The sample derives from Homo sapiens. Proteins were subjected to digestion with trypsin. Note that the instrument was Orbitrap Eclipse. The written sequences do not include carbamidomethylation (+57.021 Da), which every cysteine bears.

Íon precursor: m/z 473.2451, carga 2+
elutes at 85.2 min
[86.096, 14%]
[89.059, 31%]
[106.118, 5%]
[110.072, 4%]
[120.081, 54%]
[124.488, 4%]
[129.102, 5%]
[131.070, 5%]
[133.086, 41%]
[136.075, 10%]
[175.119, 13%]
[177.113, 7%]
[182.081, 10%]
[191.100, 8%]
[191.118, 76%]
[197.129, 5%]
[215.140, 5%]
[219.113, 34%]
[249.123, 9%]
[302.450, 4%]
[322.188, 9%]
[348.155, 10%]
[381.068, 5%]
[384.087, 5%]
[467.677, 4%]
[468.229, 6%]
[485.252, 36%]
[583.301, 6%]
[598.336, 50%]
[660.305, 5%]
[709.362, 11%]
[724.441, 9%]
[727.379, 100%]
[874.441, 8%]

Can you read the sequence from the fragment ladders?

Precursor (2+) at m/z 473.2451: neutral mass 944.476 Da.

For the y series, read from the C-terminus and start from water plus a proton (19.018):
y1 175.119: +156.101 = R
y2 322.188: +147.069 = F
y3 485.252: +163.064 = Y
y4 598.336: +113.084 = L/I
y5 727.379: +129.043 = E
y6 874.441: +147.062 = F
Last y -> MH+ (whole peptide): 71.04 = A

b series, N-terminal residue first, counted from a proton (1.007):
b2 219.113: +218.106 = a mass that would fit A + F
b3 348.155: +129.042 = E

The peptide in the match is AFEIYFR, at 944.476 Da by calculation. The masses do not tell L from I, so that choice is not read from the ladders.

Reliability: 99%
Annotation: [(86.096, "immonium L/I"), (120.081, "immonium F"), (136.075, "immonium Y"), (175.119, "y(1)"), (191.118, "a(2)"), (219.113, "b(2)"), (322.188, "y(2)"), (348.155, "b(3)"), (468.229, "y(3)-NH3"), (485.252, "y(3)"), (598.336, "y(4)"), (709.362, "y(5)-H2O"), (727.379, "y(5)"), (874.441, "y(6)")]